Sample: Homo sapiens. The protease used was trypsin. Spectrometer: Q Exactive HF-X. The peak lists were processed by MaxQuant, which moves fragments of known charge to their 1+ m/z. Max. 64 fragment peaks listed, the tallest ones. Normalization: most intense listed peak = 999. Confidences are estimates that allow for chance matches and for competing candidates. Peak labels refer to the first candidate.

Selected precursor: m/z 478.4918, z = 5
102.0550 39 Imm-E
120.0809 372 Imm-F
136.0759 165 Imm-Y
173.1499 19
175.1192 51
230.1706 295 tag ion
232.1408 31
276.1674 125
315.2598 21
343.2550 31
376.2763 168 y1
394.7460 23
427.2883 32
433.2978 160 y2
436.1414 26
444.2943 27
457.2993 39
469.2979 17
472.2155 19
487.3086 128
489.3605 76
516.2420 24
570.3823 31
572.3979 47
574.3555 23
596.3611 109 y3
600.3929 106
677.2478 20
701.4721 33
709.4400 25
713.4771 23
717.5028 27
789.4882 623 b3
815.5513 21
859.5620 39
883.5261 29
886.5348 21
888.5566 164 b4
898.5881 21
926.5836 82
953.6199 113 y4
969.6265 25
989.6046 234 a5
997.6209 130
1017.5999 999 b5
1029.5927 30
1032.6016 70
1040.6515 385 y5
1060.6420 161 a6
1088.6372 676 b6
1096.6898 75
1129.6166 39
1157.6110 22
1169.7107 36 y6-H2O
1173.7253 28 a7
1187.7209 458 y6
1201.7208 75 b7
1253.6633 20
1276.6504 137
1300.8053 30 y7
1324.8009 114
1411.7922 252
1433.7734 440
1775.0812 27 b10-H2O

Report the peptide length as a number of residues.
A total of 13 residues.

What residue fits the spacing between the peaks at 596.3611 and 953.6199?
The interval measures 357.2588 and matches lysine (K) with a TMT 6/10/11-plex tag, residue mass 357.2579.

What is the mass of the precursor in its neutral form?
First m/z − 1.00728, then × 5: 2387.423 Da.

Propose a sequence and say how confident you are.
1) (tmt)-K(tmt)SDVEAIFSK(tmt)YGK(tmt)	confident